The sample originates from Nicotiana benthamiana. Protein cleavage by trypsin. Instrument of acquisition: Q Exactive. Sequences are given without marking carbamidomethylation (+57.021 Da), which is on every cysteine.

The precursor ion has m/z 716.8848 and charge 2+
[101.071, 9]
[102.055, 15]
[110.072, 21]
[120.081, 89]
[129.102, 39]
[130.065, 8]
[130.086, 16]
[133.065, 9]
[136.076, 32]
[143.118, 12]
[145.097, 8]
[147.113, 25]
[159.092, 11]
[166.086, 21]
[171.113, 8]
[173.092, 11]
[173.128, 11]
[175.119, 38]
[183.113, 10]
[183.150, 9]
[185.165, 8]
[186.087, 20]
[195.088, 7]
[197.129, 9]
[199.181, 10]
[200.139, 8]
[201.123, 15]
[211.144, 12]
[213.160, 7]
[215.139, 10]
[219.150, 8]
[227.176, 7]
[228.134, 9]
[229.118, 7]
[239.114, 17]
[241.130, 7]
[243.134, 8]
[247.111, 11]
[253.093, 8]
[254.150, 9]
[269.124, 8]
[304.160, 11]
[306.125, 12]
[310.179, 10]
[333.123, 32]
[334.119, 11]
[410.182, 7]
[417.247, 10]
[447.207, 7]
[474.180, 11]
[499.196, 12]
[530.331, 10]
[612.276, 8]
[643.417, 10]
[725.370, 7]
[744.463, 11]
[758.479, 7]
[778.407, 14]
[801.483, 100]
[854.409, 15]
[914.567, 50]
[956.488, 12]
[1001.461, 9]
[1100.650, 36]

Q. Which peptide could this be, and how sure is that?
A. ANM[+15.9949]WLGTLLIER
Confidence in the match: 0.99

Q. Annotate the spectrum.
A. 102.055 E immonium, 159.092 W immonium, 175.119 y1, 186.087 b2, 269.124 b3-CH4SO, 304.160 y2, 333.123 b3, 417.247 y3, 447.207 int M[+15.9949]WL, 530.331 y4, 643.417 y5, 744.463 y6, 801.483 y7, 914.567 y8, 1100.650 y9

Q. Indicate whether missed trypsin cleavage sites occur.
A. Missed sites: 0.

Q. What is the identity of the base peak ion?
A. The peak at m/z 801.483 is y7: the last 7 residues (GTLLIER), charge 1+.

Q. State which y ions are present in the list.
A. y1, y2, y3, y4, y5, y6, y7, y8 and y9.